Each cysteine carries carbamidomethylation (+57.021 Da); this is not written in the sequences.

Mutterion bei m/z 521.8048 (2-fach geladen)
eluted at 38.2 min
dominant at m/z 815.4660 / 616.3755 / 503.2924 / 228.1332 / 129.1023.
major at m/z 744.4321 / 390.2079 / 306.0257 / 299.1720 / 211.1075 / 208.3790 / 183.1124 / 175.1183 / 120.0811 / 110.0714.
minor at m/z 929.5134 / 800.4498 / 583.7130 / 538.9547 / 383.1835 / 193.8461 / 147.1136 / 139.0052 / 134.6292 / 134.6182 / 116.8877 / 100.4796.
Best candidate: LNAQILSQR [99%]
Mods: none | Elemental formula: C44H79N15O14 | Calculated monoisotopic mass: 1041.5931 Da | Precursor neutral mass: 1041.595 Da
Annotated peaks: 175.1183 -> y1, 390.2079 -> y3, 503.2924 -> y4, 616.3755 -> y5, 744.4321 -> y6, 815.4660 -> y7, 929.5134 -> y8, 228.1332 -> b2, 299.1720 -> b3, 211.1075 -> b2-17

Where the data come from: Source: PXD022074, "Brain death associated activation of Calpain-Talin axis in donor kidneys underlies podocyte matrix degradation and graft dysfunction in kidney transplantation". The sample under study is from Homo sapiens. The sample: run type: fraction series; material: kidney cortex biopsy, pooled; fraction: gel slice 01. The protein sample was treated with trypsin for digestion. The measurements were made on Q Exactive HF.